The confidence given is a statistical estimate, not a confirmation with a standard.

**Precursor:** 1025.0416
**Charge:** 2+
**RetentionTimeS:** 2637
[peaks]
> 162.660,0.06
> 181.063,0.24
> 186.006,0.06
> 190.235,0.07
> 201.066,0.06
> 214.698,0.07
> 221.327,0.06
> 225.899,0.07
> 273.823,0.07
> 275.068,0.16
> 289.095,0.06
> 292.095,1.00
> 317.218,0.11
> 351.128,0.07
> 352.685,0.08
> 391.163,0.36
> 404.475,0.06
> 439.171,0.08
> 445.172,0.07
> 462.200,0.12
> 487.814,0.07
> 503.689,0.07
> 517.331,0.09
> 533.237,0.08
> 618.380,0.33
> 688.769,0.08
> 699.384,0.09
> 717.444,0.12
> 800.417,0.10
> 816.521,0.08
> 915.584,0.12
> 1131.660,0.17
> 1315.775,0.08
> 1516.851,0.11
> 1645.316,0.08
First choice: M[+31.9898]QVAASNALSEVVVTSLGIK
Confidence: probable, 85%
PTMs: dioxidation on M1 | Formula: C87H153N23O31S | Monoisotopic mass: 2048.0824 Da | Precursor error: -6.7 ppm | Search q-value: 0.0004 | Order taken from the database: M1-Q2, S6-N7, A8-L9, S10-E11, S16-L17, G18-K20
Fragment annotation: 317.22: y3+, 517.33: y5+, 618.38: y6+, 717.44: y7+, 816.52: y8+, 915.58: y9+, 1131.66: y11+, 1315.78: y13+, 1516.85: y15+, 292.10: b2+, 391.16: b3+, 462.20: b4+, 533.24: b5+, 275.07: b2-NH3+, 445.17: b4-NH3+

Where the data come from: Organism: Flavobacterium johnsoniae UW101. Sample conditions: strain: UW101; material: soluble fraction; extract: SDS-PAGE gel bands, trypsin digest. Proteins were cut into peptides with trypsin. MS/MS acquired on Orbitrap Fusion Lumos.